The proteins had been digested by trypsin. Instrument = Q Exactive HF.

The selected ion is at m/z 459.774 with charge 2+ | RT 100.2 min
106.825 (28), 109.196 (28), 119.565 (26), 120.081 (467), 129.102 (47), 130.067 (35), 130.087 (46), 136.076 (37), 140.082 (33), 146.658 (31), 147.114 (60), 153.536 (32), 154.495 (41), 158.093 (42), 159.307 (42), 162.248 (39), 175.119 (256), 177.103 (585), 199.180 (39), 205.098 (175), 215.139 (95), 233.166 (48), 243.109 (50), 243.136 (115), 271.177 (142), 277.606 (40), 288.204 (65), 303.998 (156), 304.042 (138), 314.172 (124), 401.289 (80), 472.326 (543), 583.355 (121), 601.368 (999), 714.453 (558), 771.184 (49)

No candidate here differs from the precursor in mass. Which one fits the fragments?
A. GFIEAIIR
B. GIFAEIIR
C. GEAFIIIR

A; GFIEAIIR. Matches among the b and y ions: 7 for A, 4 for B and 3 for C.

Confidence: 99%
Fragment ions: F immonium = 120.081, y_1-NH3 = 158.093, y_1 = 175.119, a_2 = 177.103, b_2 = 205.098, int(IE-CO) = 215.139, int(IE) = 243.136, y_2-NH3 = 271.177, y_2 = 288.204, int(IEA) = 314.172, y_3 = 401.289, y_4 = 472.326, y_5-H2O = 583.355, y_5 = 601.368, y_6 = 714.453